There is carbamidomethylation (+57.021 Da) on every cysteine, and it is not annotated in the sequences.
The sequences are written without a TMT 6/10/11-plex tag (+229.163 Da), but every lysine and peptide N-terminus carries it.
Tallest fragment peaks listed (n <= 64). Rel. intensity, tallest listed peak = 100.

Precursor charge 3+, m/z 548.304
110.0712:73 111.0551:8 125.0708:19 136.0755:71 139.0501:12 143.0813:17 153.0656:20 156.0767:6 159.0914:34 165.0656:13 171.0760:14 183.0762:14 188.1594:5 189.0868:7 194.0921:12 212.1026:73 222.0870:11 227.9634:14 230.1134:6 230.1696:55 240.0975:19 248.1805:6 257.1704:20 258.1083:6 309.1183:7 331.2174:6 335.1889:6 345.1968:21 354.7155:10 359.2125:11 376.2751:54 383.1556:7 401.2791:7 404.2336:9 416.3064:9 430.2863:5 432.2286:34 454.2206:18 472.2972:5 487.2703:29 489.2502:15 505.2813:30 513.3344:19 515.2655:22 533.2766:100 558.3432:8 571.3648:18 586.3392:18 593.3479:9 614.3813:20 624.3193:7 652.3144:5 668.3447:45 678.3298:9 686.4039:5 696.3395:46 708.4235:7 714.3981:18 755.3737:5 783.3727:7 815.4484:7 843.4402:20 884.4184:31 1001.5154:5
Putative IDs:
1. EQVQEWTHK (confidence 0.99)
Modifications: only the fixed ones
Formula: C68[13C]8H117N17[15N]2O21
Calculated monoisotopic mass: 1641.8881 Da
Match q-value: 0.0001
Protein: GH14561p (Vps24, Q9VN02)
Order taken from the database: none
Explained peaks: 376.2751: y1 +K; 513.3344: y2 +H; 257.1704: y2^2; 614.3813: y3 +T; 359.2125: b1 +E; 487.2703: b2 +Q; 586.3392: b3 +V; 714.3981: b4 +Q; 843.4402: b5 +E; 331.2174: a1; 558.3432: a3; 686.4039: a4; 815.4484: a5; 110.0712: Imm-H; 159.0914: Imm-W; 230.1696: cleaved tag

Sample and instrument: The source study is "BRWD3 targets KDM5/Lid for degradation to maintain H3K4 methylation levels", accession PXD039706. Origin (species): Drosophila melanogaster. Sample conditions: material: embryos; time: 18-24 h after egg laying; extract: anti-HA immunoprecipitation; mixed conditions: BRWD3-HA IP and Oregon-R control IP, 3 replicates each. Proteins were subjected to digestion with trypsin. MS instrument: Orbitrap Fusion | fragmentation: HCD.